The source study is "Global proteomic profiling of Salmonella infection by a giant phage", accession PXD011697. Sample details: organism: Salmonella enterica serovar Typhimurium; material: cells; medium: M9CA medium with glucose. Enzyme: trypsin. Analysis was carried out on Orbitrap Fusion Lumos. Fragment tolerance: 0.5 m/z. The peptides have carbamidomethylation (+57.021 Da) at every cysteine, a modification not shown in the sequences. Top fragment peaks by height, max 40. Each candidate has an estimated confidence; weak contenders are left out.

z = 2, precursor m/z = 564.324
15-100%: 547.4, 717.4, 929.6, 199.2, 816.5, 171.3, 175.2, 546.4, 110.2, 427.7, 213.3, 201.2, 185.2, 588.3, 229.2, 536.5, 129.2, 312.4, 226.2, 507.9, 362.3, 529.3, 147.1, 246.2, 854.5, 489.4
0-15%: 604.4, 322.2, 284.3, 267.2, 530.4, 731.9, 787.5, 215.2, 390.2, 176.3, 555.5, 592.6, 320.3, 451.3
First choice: VVIVEVENAR
Estimated confidence: near certain, 99%
Could also be: none found
PTMs: none; Chemical formula: C49H86N14O16; Monoisotopic mass: 1126.6346 Da; Share of listed intensity explained: 46%; Stretches of unproven order: E7-N8
Peak labels: 175.2 is y_1+; 246.2 is y_2+; 489.4 is y_4+; 588.3 is y_5+; 717.4 is y_6+; 816.5 is y_7+; 929.6 is y_8+; 199.2 is b_2+; 312.4 is b_3+; 229.2 is y_2-NH3+; 171.3 is a_2+; 284.3 is a_3+; 854.5 is a_8+; 555.5 is precursor-H2O++